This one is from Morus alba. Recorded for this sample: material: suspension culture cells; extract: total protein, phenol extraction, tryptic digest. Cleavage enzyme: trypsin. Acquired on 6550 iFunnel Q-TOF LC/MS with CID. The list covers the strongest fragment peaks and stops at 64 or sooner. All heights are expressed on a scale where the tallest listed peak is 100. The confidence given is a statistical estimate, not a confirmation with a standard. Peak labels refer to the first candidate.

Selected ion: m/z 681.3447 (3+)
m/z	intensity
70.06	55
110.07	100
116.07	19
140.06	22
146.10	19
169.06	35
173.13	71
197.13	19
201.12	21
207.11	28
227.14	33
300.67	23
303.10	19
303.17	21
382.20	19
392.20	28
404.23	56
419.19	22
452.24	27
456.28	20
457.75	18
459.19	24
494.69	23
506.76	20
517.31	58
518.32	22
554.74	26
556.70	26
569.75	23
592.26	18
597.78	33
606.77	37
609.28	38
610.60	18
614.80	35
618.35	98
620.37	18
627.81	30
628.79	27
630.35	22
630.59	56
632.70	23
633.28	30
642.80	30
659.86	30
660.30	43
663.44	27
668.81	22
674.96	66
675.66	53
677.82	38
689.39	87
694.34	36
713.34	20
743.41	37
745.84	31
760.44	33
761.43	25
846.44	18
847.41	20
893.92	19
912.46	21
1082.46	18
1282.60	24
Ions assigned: 404.23 y(3) +TQR, 517.31 y(4) +I, 618.35 y(5) +T, 689.39 y(6) +A, 760.44 y(7) +A, 201.12 b(2) +SL, 1282.60 b(12), 743.41 y(7)-17, 457.75 y(9)-18^2, 912.46 y(17)-18^2, 597.78 b(11)-17^2, 633.28 b(12)-17^2, 668.81 b(13)-17^2, 173.13 a(2), 675.66 precursor-17^3, 110.07 H immonium
Sequence: SLEELHAQSDTAAATITQR
Conf.: high, 90%
Runners-up: none close
Mods: none
Elemental formula: C84H140N26O33
Calculated monoisotopic mass: 2041.0076 Da
Precursor error: +2.3 ppm
Bond coverage: 6 of 18
Protein match: Uncharacterized protein (L484_009331, W9R374)
Location: 461-479
Measured neutral mass: 2041.012 Da